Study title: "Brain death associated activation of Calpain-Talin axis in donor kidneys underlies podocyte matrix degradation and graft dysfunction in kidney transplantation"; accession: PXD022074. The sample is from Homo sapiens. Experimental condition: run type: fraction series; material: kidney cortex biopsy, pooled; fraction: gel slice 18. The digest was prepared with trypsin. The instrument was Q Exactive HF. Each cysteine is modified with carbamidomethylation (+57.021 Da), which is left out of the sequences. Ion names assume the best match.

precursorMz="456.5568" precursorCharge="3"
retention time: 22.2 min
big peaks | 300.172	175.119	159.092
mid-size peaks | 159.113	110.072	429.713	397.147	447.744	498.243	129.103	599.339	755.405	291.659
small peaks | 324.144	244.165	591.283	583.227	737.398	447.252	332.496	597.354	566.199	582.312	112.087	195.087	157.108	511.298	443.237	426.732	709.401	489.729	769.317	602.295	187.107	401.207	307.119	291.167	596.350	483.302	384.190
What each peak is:
110.07	imm. H
112.09	imm. R-NH3
157.11	y1-H2O
159.09	imm. W
159.11	a2
175.12	y1
187.11	b2
195.09	int. HG
291.66	y5-NH3^2
300.17	y5^2
324.14	int. WH
332.50	y9^3
397.15	int. HGSD
429.71	y8^2
489.73	y9-NH3^2
498.24	y9^2
582.31	y5-NH3
591.28	y10^2
599.34	y5
Putative peptide: SVWHGSDPNGRR, probability 99%
Modified residues: none
Formula: C57H86N22O18
Calculated mass: 1366.6490 Da
Mass error: -0.3 ppm
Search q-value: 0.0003
From protein: Collagen alpha-1(XVIII) chain (COL18A1, P39060)
Location: 1689-1700
Protein's organism: Homo sapiens
Neutral mass: 1366.649 Da
Order not shown by the fragments: S1-V2, G5-D7, P8-R11